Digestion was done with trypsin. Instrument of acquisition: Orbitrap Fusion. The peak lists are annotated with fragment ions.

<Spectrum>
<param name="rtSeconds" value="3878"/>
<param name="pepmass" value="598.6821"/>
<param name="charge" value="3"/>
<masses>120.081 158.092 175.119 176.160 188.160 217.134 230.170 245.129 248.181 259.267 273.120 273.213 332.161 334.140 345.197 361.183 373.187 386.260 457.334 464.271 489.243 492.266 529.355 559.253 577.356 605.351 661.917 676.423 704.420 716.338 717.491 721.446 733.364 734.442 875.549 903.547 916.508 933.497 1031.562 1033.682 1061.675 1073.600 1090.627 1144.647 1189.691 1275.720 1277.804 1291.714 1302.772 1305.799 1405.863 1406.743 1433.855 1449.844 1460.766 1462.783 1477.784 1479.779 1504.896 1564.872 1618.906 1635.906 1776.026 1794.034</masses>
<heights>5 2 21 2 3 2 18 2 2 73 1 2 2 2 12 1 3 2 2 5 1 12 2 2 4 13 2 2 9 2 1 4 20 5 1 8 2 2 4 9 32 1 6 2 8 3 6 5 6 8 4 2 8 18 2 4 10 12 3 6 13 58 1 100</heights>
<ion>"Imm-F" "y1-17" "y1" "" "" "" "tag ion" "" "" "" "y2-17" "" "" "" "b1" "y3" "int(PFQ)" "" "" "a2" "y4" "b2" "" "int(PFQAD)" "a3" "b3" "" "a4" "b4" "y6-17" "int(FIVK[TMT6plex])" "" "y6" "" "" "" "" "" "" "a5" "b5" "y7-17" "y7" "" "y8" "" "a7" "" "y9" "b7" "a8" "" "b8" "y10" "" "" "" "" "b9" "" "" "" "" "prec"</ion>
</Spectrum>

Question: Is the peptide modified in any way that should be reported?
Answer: Yes. What should be reported: a TMT 6/10/11-plex tag on the N-terminus and a TMT 6/10/11-plex tag on K5.

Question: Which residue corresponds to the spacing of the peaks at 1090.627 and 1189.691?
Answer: The separation is 99.064, consistent with valine (V) at residue mass 99.068.

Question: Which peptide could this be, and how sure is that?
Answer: [TMT6plex]-DFIVK[TMT6plex]PFQADR
ID confidence: high
Other possibilities: -

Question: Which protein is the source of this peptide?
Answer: Chemotaxis protein CheY (cheY, P24072), residues 100 to 110.

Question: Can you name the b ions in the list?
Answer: b1, b2, b3, b4, b5, b7, b8 and b9.